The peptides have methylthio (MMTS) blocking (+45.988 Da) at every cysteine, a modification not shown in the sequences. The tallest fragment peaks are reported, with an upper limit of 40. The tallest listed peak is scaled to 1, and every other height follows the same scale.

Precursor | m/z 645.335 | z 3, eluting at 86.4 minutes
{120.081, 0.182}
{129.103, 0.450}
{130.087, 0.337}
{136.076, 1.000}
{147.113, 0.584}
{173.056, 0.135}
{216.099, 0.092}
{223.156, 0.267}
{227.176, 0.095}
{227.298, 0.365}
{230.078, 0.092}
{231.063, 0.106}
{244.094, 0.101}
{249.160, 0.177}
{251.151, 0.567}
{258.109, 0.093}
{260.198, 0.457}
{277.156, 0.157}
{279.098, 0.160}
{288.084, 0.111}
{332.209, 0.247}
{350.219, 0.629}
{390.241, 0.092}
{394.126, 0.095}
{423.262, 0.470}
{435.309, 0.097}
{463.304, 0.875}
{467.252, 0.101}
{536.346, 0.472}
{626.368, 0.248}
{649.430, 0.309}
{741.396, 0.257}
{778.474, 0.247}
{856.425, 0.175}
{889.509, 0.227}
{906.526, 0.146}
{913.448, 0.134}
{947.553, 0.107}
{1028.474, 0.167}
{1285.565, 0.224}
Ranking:
1. HLVIYDDGDQEILYLK | 0.99
Mods: none | Theoretical neutral mass: 1932.9833 Da | Backbone bonds with an ion: 14 of 15 | Precursor neutral mass: 1932.983 Da
Fragment assignments: 129.103: y1-H2O | 130.087: y1-NH3 | 136.076: imm. Y | 147.113: y1 | 173.056: int. DG | 216.099: int. DQ-CO | 223.156: a2 | 227.176: int. IL | 231.063: int. DD | 244.094: int. DQ | 249.160: int. IY-CO | 251.151: b2 | 258.109: int. QE | 260.198: y2 | 277.156: int. IY | 279.098: int. YD | 288.084: int. DDG | 332.209: b3-H2O | 350.219: b3 | 390.241: int. ILY | 394.126: int. YDD | 423.262: y3 | 435.309: a4 | 463.304: b4 | 536.346: y4 | 626.368: b5 | 649.430: y5 | 741.396: b6 | 778.474: y6 | 856.425: b7 | 889.509: y7-NH3 | 906.526: y7 | 913.448: b8 | 1028.474: b9 | 1285.565: b11

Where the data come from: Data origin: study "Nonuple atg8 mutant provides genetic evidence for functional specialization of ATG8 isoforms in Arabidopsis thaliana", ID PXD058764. The sample was sourced from Arabidopsis thaliana. Sample conditions: strain: Col-0; material: seedlings, 7-day-old; extract: streptavidin pull-down of biotinylated proteins, on-bead trypsin digest. Digestion protease: trypsin. Recorded with HCD fragmentation (instrument: Orbitrap Exploris 480).